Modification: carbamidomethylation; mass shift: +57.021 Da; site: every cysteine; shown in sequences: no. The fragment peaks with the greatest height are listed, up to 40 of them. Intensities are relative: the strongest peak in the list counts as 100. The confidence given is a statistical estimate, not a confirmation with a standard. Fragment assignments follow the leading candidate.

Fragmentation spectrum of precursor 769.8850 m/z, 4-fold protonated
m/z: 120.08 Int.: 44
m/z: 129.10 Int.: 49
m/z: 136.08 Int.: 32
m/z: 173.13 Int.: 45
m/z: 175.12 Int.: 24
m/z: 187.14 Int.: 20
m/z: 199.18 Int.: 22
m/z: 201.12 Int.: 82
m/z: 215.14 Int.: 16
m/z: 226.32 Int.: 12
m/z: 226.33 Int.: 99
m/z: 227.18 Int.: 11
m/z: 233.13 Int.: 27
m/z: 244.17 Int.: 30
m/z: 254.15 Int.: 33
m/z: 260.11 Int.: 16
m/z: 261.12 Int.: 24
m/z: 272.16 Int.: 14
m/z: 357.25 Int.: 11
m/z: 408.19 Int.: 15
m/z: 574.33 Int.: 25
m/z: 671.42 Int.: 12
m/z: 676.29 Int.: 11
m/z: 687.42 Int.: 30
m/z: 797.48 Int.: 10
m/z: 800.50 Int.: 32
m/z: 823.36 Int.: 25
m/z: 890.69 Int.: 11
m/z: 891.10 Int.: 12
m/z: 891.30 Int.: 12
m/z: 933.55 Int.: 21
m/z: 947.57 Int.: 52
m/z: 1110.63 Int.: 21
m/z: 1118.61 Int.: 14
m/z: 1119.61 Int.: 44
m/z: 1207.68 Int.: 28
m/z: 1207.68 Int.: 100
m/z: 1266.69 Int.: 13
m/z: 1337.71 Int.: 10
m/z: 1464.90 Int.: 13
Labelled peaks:
175.12  y1
676.29  y5
823.36  y6
227.18  b2
199.18  a2
120.08  imm. F
136.08  imm. Y
Leading candidate: LIENVDPEKAVQLYQQTANVFENEER (0.60)

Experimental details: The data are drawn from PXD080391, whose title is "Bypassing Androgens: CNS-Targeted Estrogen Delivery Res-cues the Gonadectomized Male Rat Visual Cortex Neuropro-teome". The sample is from Rattus norvegicus. Sample conditions: strain: Brown Norway; material: visual cortex; treatment: orchiectomy. Proteolysis: trypsin. Acquired on Orbitrap Exploris 480.